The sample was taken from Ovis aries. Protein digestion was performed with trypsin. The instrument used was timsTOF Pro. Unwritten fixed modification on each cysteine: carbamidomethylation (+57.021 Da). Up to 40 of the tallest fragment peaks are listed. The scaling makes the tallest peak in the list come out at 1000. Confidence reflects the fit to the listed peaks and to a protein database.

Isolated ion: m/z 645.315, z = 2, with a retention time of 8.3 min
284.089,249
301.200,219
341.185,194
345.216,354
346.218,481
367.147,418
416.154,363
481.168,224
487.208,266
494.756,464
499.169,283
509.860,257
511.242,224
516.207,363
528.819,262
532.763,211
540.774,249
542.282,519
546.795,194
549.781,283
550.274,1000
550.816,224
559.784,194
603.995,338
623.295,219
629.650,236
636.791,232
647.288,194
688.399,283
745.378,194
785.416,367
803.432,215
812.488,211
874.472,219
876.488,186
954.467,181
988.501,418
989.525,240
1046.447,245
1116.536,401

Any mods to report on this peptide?
Yes: acetylation on the N-terminus.

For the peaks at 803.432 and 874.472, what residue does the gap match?
Measured gap 71.040 versus residue mass 71.037: a match to alanine (A).

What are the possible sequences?
[Acetyl]-MQNADSQKTPK
Posterior probability: 0.99

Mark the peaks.
345.216: y3
688.399: y6
803.432: y7
874.472: y8
988.501: y9
494.756: y9²⁺
416.154: b3
1046.447: b9
785.416: y7-H2O
549.781: y10-H2O²⁺
550.274: y10-NH3²⁺
636.791: parent-NH3²⁺

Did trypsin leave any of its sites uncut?
The enzyme failed to cut after K8, giving a count of 1.

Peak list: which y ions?
y3, y6, y7, y8 and y9.

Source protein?
Deoxynucleoside triphosphate triphosphohydrolase SAMHD1 (JEQ12_004615, A0A6P3TYP9), residues 1 to 11; number of other genes with the same peptide: 1.

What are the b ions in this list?
b3 and b9.